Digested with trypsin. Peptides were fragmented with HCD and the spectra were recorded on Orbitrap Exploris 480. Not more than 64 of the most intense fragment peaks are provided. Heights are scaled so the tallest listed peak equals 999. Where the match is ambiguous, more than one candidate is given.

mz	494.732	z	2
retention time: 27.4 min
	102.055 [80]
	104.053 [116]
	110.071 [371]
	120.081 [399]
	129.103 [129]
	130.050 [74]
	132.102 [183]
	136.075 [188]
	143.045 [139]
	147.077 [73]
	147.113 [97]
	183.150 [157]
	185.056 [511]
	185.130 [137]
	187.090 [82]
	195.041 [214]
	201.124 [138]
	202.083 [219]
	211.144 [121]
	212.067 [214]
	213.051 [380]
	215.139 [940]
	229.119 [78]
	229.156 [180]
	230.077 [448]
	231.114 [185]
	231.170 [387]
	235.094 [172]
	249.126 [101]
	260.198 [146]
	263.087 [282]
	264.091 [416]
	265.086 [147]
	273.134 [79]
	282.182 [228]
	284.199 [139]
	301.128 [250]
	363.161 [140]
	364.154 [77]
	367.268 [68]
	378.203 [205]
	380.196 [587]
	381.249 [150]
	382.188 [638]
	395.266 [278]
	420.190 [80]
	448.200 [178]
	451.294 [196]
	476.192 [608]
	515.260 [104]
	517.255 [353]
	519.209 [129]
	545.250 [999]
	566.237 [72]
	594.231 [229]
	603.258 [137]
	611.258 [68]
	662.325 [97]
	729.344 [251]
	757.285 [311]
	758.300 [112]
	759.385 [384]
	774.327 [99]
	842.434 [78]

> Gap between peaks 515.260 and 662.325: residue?
The residue mass of phenylalanine (F) is 147.068, which matches the gap of 147.065.

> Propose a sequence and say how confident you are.
1. DNPFHYPV	99%

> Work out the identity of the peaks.
110.07 immonium H; 120.08 immonium F; 136.08 immonium Y; 202.08 a2; 212.07 b2-H2O; 213.05 b2-NH3; 215.14 y2; 230.08 b2; 378.20 y3; 380.20 y6++; 382.19 int. PFH; 448.20 int. FHY; 515.26 y4; 545.25 int. PFHY; 594.23 b5-NH3; 611.26 b5; 662.33 y5; 757.29 b6-NH3; 759.39 y6; 774.33 b6